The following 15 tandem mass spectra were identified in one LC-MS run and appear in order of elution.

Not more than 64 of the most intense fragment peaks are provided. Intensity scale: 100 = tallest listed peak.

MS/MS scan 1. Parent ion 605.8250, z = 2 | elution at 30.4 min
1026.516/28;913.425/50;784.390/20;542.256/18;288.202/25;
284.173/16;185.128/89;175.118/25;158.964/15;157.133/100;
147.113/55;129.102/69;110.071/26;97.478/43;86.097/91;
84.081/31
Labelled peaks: {"y1": 147.113, "y2": 284.173, "y4": 542.256, "y6": 784.390, "y7": 913.425, "y8": 1026.516, "b2": 185.128, "y1-H2O": 129.102, "a2": 157.133, "imm K-NH3": 84.081, "imm L/I": 86.097, "imm H": 110.071}
Possible sequences:
* ALLENKEEHK	0.99
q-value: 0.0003 | Organism: Saccharomyces cerevisiae

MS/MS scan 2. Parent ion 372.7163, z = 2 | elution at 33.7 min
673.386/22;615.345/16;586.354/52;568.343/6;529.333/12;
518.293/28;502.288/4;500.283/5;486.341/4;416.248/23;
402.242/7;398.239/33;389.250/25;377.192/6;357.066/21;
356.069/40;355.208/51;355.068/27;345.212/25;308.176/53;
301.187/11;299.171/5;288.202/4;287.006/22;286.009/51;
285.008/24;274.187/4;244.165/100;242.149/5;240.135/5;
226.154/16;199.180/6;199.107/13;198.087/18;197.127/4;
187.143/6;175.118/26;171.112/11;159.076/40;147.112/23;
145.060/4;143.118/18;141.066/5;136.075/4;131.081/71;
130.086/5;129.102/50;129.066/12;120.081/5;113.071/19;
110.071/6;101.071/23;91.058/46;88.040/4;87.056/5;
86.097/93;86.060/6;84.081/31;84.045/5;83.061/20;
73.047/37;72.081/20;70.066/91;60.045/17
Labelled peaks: {"y1": 147.112, "y2": 244.165, "y3": 345.212, "y4": 416.248, "y5": 529.333, "y6": 586.354, "y7": 673.386, "b2": 159.076, "y1-H2O": 129.102, "y1-NH3": 130.086, "y2-H2O": 226.154, "y4-H2O": 398.239, "y6-H2O": 568.343, "b2-H2O": 141.066, "b3-H2O": 198.087, "a2": 131.081, "int GI-CO": 143.118, "int SG": 145.060, "int GI": 171.112, "int TP": 199.107, "int GIA": 242.149, "imm S": 60.045, "imm P": 70.066, "imm K-NH3": 84.081, "imm L/I": 86.097}
Possible sequences:
* ASGIATPK	0.99
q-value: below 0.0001 | Organism: Saccharomyces cerevisiae

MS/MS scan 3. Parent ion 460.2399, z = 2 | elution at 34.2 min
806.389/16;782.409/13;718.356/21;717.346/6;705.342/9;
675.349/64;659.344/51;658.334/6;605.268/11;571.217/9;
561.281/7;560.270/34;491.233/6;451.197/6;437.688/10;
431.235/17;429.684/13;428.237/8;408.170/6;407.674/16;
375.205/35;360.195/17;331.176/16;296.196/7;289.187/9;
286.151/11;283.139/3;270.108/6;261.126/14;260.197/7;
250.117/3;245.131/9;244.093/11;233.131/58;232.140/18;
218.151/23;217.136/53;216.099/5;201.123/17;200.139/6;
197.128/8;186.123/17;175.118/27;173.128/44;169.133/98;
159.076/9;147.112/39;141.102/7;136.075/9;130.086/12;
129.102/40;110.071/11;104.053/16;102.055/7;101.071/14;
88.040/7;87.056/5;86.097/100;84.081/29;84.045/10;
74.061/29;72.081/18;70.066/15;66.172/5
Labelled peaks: {"y1": 175.118, "y4": 431.235, "y6": 659.344, "b2": 261.126, "b3": 360.195, "b5": 560.270, "b2-CH4SO": 197.128, "b3-CH4SO": 296.196, "a2": 233.131, "precursor-CH4SO++": 428.237, "imm V": 72.081, "imm E-H2O": 84.045, "imm L/I": 86.097, "imm N": 87.056, "imm E": 102.055, "imm M": 104.053}
Possible sequences:
* M[Oxidation]IVEAANR	0.90
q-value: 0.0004 | Organism: Saccharomyces cerevisiae

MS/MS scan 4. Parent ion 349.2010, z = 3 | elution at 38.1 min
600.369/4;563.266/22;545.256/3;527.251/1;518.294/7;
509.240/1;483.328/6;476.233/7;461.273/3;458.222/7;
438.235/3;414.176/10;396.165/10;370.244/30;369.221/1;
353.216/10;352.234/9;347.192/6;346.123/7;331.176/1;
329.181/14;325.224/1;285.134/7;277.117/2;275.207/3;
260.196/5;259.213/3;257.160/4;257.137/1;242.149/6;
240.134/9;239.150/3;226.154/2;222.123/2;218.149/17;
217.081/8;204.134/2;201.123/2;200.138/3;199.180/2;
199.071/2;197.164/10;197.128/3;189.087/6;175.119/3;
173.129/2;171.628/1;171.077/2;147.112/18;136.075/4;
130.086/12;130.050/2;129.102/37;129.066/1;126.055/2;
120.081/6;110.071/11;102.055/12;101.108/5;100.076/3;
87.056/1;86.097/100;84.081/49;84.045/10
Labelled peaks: {"y1": 147.112, "y2": 218.149, "y3": 347.192, "y4": 476.233, "y5": 563.266, "b2": 257.160, "b3": 370.244, "b4": 483.328, "y1-H2O": 129.102, "y1-NH3": 130.086, "y2-H2O": 200.138, "y2-NH3": 201.123, "y3-H2O": 329.181, "y4-H2O": 458.222, "y5-H2O": 545.256, "b2-H2O": 239.150, "b2-NH3": 240.134, "b2-H2O++": 120.081, "b3-H2O": 352.234, "b3-NH3": 353.216, "a1": 101.108, "int SE-CO": 189.087, "int SE-H2O": 199.071, "int SE": 217.081, "int QL": 242.149, "int SEE": 346.123, "imm E-H2O": 84.045, "imm K-NH3": 84.081, "imm L/I": 86.097, "imm E": 102.055}
Possible sequences:
* KQLLSEEAK	0.99
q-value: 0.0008 | Organism: Saccharomyces cerevisiae

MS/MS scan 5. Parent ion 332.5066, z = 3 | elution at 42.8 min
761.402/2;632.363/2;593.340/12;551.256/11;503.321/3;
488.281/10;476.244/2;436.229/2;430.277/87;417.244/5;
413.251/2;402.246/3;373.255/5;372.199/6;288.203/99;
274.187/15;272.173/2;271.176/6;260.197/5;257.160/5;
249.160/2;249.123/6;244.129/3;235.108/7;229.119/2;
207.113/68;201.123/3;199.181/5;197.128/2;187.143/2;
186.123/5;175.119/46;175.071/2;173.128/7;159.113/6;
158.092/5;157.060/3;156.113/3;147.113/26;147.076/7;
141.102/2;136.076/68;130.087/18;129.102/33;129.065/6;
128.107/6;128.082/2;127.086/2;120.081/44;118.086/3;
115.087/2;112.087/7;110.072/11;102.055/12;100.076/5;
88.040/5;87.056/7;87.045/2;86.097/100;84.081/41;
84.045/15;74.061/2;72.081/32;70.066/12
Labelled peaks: {"y1": 147.113, "y1++": 74.061, "y2": 260.197, "y4": 503.321, "y5": 632.363, "y6": 761.402, "b2": 235.108, "y1-H2O": 129.102, "y1-NH3": 130.087, "y6-H2O++": 372.199, "a2": 207.113, "imm E-H2O": 84.045, "imm K-NH3": 84.081, "imm L/I": 86.097, "imm D": 88.040, "imm E": 102.055, "imm F": 120.081}
Possible sequences:
* SFEEDKIK	0.99
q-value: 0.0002 | Organism: Saccharomyces cerevisiae

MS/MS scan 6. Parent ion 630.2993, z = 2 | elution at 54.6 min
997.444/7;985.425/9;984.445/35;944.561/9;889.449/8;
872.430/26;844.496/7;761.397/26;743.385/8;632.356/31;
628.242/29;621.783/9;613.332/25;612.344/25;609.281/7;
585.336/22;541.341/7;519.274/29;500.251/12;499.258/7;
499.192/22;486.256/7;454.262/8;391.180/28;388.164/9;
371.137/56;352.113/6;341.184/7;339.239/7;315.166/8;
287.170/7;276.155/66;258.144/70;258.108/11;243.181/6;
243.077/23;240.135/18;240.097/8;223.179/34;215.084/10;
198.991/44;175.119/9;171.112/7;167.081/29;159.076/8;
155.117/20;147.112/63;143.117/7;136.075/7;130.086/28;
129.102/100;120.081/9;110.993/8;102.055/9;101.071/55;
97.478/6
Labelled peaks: {"y1": 147.112, "y2": 276.155, "y3": 391.180, "y4": 519.274, "y5": 632.356, "y6": 761.397, "y7": 889.449, "b2": 243.077, "b3": 371.137, "b4": 499.192, "b5": 628.242, "b8": 984.445, "y1-H2O": 129.102, "y1-NH3": 130.086, "y2-H2O": 258.144, "y6-H2O": 743.385, "y7-NH3": 872.430, "y8-H2O++": 500.251, "a2": 215.084, "precursor-NH3++": 621.783, "int QE-H2O": 240.097, "int QE": 258.108, "int MQQ": 388.164, "int ELKD": 486.256, "imm Q": 101.071, "imm E": 102.055}
Possible sequences:
* [Gln->pyro-Glu]-QMQQELKDEK	0.99
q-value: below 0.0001 | Organism: Saccharomyces cerevisiae

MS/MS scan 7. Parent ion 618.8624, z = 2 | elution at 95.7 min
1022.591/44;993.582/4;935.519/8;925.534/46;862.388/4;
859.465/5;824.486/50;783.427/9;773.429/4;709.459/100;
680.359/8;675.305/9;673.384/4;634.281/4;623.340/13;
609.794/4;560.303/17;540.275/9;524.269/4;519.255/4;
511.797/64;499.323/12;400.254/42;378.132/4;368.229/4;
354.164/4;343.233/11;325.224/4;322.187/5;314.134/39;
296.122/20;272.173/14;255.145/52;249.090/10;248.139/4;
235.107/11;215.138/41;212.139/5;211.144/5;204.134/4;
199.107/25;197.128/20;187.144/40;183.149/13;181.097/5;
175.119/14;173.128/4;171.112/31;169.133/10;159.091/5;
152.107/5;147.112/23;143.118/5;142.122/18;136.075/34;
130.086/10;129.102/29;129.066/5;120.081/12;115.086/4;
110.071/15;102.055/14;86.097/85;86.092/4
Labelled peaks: {"y1": 147.112, "y3": 343.233, "y4": 400.254, "y5": 499.323, "y7": 709.459, "y8": 824.486, "y9": 925.534, "y10": 1022.591, "y10++": 511.797, "b2": 215.138, "y1-H2O": 129.102, "y1-NH3": 130.086, "y3-H2O": 325.224, "b2-H2O": 197.128, "a2": 187.144, "int TP-CO": 171.112, "int TP-H2O": 181.097, "int PL-CO": 183.149, "int TP": 199.107, "int PL": 211.144, "int PTD-H2O": 296.122, "int PTD": 314.134, "int PTDPL": 524.269, "int PTDPLV": 623.340, "imm L/I": 86.097}
Possible sequences:
* LTPTDPLVGPVK	0.99
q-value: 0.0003 | Organism: Saccharomyces cerevisiae

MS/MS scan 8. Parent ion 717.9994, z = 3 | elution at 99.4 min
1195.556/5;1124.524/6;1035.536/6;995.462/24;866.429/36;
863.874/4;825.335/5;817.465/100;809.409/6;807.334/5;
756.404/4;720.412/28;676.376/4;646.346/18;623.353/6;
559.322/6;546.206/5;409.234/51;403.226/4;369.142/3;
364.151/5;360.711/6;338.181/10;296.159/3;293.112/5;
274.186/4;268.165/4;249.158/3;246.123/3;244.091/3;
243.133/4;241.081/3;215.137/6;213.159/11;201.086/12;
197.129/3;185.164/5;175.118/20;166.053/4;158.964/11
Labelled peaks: {"y1": 175.118, "y3": 409.234, "y5": 623.353, "y6": 720.412, "y6++": 360.711, "y7": 817.465, "y9": 1035.536, "b7": 825.335, "b7-H2O": 807.334, "int TL-H2O": 197.129, "int EA": 201.086, "int TL": 215.137, "int QD": 244.091, "int YE": 293.112, "int PPT": 296.159, "int YEA": 364.151}
Possible sequences:
* ASQDM[Oxidation]YLYEAM[Oxidation]PPTLPHR	0.90
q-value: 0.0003 | Organism: Saccharomyces cerevisiae

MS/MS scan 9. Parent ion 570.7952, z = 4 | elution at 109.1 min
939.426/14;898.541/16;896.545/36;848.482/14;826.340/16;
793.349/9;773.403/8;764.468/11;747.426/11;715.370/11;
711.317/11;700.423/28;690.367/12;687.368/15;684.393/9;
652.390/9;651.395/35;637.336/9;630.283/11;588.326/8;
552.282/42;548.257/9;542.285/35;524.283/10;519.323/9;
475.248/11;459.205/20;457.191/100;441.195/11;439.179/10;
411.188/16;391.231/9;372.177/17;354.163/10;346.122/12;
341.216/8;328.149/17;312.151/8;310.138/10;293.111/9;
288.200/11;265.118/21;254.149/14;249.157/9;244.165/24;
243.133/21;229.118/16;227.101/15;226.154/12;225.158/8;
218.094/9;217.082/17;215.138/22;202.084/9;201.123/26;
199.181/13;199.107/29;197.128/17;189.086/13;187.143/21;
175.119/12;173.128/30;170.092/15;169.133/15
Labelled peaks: {"y2": 244.165, "y3": 391.231, "y4": 519.323, "y6": 747.426, "y7": 848.482, "y9++": 524.283, "y11++": 637.336, "b2": 293.111, "b5": 630.283, "b6": 793.349, "y2-H2O": 226.154, "a2": 265.118}
Possible sequences:
* YETVHYLTPEAQTDIKFPK	0.90
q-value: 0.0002 | Organism: Saccharomyces cerevisiae

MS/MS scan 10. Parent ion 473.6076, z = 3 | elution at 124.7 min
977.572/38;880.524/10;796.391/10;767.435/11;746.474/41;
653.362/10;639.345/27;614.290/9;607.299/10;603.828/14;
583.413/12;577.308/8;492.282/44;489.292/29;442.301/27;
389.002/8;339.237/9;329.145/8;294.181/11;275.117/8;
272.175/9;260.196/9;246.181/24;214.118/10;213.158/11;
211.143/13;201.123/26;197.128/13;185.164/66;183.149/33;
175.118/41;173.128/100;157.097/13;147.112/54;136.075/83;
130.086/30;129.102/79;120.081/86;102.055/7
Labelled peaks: {"y1": 147.112, "y2": 294.181, "y4": 492.282, "y5": 639.345, "y6": 767.435, "y7": 880.524, "y8": 977.572, "y8++": 489.292, "y10++": 603.828, "y11++": 653.362, "b2": 213.158, "y1-H2O": 129.102, "y1-NH3": 130.086, "a2": 185.164, "int PL-CO": 183.149, "int PL": 211.143, "int VN": 214.118, "int VND": 329.145, "int PLK": 339.237, "imm F": 120.081}
Possible sequences:
* IVNDPLKFPTFK	0.99
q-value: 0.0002 | Organism: Saccharomyces cerevisiae

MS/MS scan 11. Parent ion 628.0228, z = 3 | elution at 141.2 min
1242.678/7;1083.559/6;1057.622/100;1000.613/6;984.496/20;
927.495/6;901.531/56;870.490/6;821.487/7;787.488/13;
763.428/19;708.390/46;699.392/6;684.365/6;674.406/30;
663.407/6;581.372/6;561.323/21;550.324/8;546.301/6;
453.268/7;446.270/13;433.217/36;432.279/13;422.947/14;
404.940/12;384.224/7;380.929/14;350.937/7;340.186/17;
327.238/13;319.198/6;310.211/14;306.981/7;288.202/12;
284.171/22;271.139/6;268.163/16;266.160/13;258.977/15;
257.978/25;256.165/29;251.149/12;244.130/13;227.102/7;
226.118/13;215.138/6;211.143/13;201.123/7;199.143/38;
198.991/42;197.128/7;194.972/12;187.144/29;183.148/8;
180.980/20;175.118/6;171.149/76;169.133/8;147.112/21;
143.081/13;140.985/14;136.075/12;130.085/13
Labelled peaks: {"y1": 147.112, "y2": 284.171, "y5": 581.372, "y13++": 763.428, "y15++": 870.490, "b2": 143.081, "b3": 244.130, "b9": 927.495, "y1-NH3": 130.085, "y2-H2O": 266.160, "b3-H2O": 226.118}
Possible sequences:
* AATLADRLDLNFALIHK	0.90
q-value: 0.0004 | Organism: Saccharomyces cerevisiae

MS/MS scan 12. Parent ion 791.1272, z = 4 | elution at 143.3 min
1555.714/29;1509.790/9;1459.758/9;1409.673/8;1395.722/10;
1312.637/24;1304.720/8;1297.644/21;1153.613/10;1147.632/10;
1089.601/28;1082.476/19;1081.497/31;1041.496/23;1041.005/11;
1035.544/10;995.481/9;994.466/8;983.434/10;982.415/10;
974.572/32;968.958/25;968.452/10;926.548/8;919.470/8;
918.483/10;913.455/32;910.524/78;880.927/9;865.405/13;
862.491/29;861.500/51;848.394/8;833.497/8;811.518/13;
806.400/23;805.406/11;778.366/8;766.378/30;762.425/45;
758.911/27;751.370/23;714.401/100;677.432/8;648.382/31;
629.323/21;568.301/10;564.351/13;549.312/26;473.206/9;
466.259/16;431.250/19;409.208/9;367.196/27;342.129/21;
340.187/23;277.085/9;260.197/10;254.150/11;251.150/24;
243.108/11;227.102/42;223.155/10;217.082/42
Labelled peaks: {"y3": 367.196, "y4": 466.259, "y5": 629.323, "y6": 766.378, "y7": 913.455, "y11": 1312.637, "y13": 1555.714, "y13++": 778.366, "y18++": 1041.005, "b2": 217.082, "b9": 982.415, "b10": 1081.497, "int PEL": 340.187}
Possible sequences:
* SENNTDLHAVPELSVNEGDNIFHYVGYK	0.90
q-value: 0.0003 | Organism: Saccharomyces cerevisiae
Probable co-eluting peptide: HLAGGLVNVLNGANQPVPEDLIK [z=3] - b2 251.150, y2 260.197, b6 549.312, b7 648.382, y6 714.401, b8 762.425, y8 910.524, b10 974.572

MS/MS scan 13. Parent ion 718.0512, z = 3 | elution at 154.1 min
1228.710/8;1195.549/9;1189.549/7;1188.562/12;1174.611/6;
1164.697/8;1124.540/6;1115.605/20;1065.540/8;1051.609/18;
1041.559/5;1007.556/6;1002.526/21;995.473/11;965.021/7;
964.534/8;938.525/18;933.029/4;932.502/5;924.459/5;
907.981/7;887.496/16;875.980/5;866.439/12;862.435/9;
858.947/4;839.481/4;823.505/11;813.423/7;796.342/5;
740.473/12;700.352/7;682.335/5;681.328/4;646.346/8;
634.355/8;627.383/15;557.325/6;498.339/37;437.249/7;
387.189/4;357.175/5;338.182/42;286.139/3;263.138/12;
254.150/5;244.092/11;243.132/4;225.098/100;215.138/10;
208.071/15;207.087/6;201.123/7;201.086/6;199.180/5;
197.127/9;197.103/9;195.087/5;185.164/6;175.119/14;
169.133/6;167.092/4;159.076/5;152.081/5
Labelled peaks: {"y1": 175.119, "y4": 498.339, "y5": 627.383, "y6": 740.473, "y7": 887.496, "y8": 1002.526, "y9": 1115.605, "y10": 1228.710, "y15++": 907.981, "y16++": 964.534, "b2": 225.098, "b3": 338.182, "b4": 437.249, "b6": 681.328, "b7": 796.342, "b8": 924.459, "y7-CH4SO": 823.505, "y8-CH4SO": 938.525, "y9-CH4SO": 1051.609, "y10-CH4SO": 1164.697, "y15-CH4SO++": 875.980, "b2-H2O": 207.087, "a2": 197.103, "int LE-CO": 215.138, "int LE": 243.132}
Possible sequences:
* SHIVDEDKLLDM[Oxidation]LEPLLR	0.99
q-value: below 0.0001 | Organism: Saccharomyces cerevisiae

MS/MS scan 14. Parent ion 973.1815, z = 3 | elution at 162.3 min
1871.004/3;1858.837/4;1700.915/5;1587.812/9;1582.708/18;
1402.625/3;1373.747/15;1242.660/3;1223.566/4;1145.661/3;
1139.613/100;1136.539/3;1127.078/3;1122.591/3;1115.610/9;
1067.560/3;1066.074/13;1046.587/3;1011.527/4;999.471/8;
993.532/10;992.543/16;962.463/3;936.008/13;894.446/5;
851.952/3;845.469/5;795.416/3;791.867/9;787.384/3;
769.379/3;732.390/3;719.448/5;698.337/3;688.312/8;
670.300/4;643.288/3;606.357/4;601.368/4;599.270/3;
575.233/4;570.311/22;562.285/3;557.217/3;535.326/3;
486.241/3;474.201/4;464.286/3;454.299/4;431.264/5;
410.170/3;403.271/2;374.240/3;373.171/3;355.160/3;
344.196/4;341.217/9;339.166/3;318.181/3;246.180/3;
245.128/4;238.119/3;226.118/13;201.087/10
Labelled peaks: {"y2": 246.180, "y4": 374.240, "y11": 1139.613, "y11++": 570.311, "y15": 1587.812, "y16": 1700.915, "y18": 1871.004, "y18++": 936.008, "y19++": 992.543, "y20++": 1066.074, "y21++": 1115.610, "b4": 373.171, "b6": 575.233, "b7": 688.312, "b8": 787.384, "y11-NH3": 1122.591, "b3-H2O": 226.118, "b4-H2O": 355.160, "b6-H2O": 557.217, "b7-H2O": 670.300, "b8-H2O": 769.379, "int AE": 201.087, "int FLG": 318.181, "int GLIG": 341.217, "int FLGL": 431.264}
Possible sequences:
* ATAESDLVFLGLIGIYDPPRNETAGAVK	0.90
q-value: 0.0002

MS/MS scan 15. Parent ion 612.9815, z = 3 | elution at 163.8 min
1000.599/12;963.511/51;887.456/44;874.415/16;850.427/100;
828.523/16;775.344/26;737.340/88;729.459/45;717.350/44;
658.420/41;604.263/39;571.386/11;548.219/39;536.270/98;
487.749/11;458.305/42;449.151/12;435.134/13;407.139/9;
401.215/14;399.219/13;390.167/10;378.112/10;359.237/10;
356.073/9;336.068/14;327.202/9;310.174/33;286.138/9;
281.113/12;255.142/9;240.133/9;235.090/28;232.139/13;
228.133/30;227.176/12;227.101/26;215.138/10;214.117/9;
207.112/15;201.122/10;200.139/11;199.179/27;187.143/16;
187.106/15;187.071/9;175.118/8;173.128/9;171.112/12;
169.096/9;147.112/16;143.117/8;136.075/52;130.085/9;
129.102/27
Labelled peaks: {"y1": 147.112, "y2": 310.174, "y4": 536.270, "y6": 737.340, "y7": 850.427, "y8": 963.511, "b3": 378.112, "b4": 449.151, "b5": 548.219, "b7": 775.344, "b8": 874.415, "y1-H2O": 129.102, "y1-NH3": 130.085, "a2": 235.090, "int AV-CO": 143.117, "int AV": 171.112, "int LS-CO": 173.128, "int DA": 187.071, "int LL-CO": 199.179, "int LN-CO": 200.139, "int LS": 201.122, "int NV": 214.117, "int PE": 227.101, "int LL": 227.176, "int LN": 228.133, "int DAV": 286.138, "int VLN": 327.202, "int C[Methylthio]DA": 336.068, "int PEY": 390.167, "int DAVL": 399.219, "int C[Methylthio]DAV": 435.134, "imm Y": 136.075}
Possible sequences:
* IC[Methylthio]DAVLNVLLSNPEYK	0.99
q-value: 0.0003 | Organism: Saccharomyces cerevisiae

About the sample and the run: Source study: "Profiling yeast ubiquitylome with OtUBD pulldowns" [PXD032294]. The sample under study is from Saccharomyces cerevisiae. Experimental condition: material: whole cell lysate, affinity pulldown eluate; medium: YPD; time: mid-exponential phase. For digestion, trypsin was used. The peptides were measured on Q Exactive.